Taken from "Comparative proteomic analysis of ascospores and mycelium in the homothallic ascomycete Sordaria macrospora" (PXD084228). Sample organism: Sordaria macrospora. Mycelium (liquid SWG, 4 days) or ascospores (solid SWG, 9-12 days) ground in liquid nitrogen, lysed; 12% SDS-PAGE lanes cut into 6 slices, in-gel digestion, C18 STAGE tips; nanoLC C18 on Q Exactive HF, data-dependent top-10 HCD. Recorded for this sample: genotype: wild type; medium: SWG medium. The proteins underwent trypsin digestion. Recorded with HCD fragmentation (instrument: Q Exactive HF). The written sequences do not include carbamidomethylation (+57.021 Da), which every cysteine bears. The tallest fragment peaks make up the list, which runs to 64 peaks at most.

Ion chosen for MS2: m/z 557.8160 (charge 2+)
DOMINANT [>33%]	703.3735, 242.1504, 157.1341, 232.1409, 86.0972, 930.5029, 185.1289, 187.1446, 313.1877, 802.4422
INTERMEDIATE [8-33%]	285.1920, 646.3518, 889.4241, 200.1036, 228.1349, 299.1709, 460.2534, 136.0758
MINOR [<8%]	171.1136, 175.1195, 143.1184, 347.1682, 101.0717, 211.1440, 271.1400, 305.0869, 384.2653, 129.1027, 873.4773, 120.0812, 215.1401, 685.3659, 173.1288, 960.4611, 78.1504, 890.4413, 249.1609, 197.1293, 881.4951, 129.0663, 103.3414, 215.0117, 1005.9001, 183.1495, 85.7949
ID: ALGAVGSVIDGR (very high, 99%)
Modified residues: none
Theoretical neutral mass: 1113.6142 Da
Precursor error: +2.9 ppm
Share of listed intensity explained: 81%
Backbone bonds with an ion: 9 of 11
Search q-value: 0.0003
Source protein: Uncharacterized protein (SMACR_00505, A0A8S9A0Y1)
Location: 109-120
Taxon: Sordaria macrospora
Precursor neutral mass: 1113.617 Da
Order not fixed by the main ion series: A1-L2, S7-V8
What each peak is:
| m/z | ion |
|---|---|
| 86.0972 | Imm-L/I |
| 101.0717 | internal GA-CO |
| 129.0663 | internal GA |
| 143.1184 | internal LG-CO |
| 157.1341 | a2+ |
| 171.1136 | internal LG |
| 175.1195 | y1+ |
| 185.1289 | b2+ |
| 228.1349 | internal GAV |
| 232.1409 | y2+ |
| 242.1504 | b3+ |
| 285.1920 | a4+ |
| 313.1877 | b4+ |
| 347.1682 | y3+ |
| 460.2534 | y4+ |
| 646.3518 | y6+ |
| 685.3659 | y7-H2O+ |
| 703.3735 | y7+ |
| 802.4422 | y8+ |
| 873.4773 | y9+ |
| 930.5029 | y10+ |